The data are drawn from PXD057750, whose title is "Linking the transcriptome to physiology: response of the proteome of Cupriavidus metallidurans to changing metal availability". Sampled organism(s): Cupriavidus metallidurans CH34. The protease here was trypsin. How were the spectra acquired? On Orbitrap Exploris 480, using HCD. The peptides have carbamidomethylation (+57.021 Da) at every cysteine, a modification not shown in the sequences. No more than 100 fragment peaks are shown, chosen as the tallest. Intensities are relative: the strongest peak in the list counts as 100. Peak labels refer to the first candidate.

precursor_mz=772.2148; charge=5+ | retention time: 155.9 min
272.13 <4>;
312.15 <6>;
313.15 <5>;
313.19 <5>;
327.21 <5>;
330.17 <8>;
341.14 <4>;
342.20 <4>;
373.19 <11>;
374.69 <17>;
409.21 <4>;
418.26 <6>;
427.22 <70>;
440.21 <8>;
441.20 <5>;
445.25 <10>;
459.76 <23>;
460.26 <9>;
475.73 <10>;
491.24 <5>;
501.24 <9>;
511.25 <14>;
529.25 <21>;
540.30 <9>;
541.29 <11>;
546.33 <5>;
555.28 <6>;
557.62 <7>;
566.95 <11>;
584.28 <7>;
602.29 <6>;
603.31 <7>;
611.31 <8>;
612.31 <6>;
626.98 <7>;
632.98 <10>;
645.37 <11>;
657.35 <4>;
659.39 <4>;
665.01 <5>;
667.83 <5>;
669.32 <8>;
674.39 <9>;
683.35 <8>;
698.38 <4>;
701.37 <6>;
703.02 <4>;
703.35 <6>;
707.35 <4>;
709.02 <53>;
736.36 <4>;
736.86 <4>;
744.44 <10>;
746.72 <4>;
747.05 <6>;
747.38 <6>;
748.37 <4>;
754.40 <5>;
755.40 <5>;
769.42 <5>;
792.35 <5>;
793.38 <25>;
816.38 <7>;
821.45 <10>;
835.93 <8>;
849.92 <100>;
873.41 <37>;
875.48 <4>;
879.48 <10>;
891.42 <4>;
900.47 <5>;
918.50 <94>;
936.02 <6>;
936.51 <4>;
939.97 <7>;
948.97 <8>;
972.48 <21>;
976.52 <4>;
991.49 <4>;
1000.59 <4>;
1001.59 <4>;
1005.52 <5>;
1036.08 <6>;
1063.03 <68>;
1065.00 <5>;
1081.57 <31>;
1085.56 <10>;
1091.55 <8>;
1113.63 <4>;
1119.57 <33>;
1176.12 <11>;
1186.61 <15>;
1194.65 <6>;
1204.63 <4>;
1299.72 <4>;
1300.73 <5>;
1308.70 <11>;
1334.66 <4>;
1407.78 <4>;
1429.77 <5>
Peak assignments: 272.13 = b2, 312.15 = internal TID-H2O, 327.21 = internal VNL, 330.17 = internal TID, 342.20 = internal IDL, 373.19 = internal PFQ, 374.69 = b6^2+, 418.26 = y4, 427.22 = internal PTID, 440.21 = b7^2+, 459.76 = y8^2+, 475.73 = b8^2+, 491.24 = b13^3+, 501.24 = internal PFQQ, 511.25 = b9^2+, 529.25 = b14^3+, 540.30 = internal PTIDL, 541.29 = y9^2+, 546.33 = y5, 566.95 = b15^3+, 602.29 = internal PFQQT, 603.31 = b11^2+, 611.31 = b5, 632.98 = b17^3+, 657.35 = y6-NH3, 667.83 = b12^2+, 674.39 = y6, 709.02 = b19^3+, 736.36 = b13^2+, 736.86 = b13^2+ iso1, 746.72 = b20^3+, 747.05 = b20^3+ iso1, 748.37 = b6, 793.38 = b14^2+, 821.45 = y7, 849.92 = b15^2+, 918.50 = y8, 939.97 = b17-H2O^2+, 948.97 = b17^2+, 1005.52 = b18^2+, 1063.03 = b19^2+, 1081.57 = y9, 1119.57 = b20^2+, 1176.12 = b21^2+, 1194.65 = y10, 1308.70 = y11, 1334.66 = b12, 1407.78 = y12
Possible sequences: {"RDLPEHMAALAEHNIPTIDLLVVNLYPFQQTVAK": "firm, 99%"}
Mods: none; Calculated mass: 3856.0346 Da; Bond coverage: 25 of 33
Probable second peptide in the scan: GDSVTLVGFGSFSSGK, 2+, precursor 772.88. Ions: 669.32 = y7, 873.41 = y9, 972.48 = y10, 1085.56 = y11, 1186.61 = y12